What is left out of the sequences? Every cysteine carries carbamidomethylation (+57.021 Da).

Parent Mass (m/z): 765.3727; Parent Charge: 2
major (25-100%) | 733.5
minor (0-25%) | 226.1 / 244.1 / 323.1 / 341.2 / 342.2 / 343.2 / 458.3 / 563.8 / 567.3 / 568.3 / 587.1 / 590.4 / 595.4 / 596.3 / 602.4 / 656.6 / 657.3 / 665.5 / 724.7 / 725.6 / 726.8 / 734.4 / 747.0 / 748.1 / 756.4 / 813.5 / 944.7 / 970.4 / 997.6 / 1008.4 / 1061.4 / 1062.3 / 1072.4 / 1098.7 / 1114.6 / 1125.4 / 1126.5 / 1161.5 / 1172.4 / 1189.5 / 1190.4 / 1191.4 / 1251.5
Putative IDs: {"ARTEEQM(+15.99)AQQPPK": "fairly confident, 90%"}
Monoisotopic mass: 1528.7304 Da
Matched intensity: 21%
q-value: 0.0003
Source protein: GRAM domain-containing protein 4 (GRAMD4, Q6IC98)
Protein's organism: Homo sapiens
Residues whose order the peaks leave open: A1-Q9, P11-K13
Labelled peaks: 1189.5 b10; 1190.4 b10 M+1; 341.2 y3; 756.4 parent-H2O 2+; 1061.4 b9; 323.1 y3-H2O; 1062.3 b9 M+1

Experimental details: Source species: Homo sapiens. Sample conditions: strain: MCF-7; material: cells; extract: immunoprecipitate, in-gel trypsin digest. The enzyme used for digestion was trypsin. Fragment tolerance: 0.5 m/z.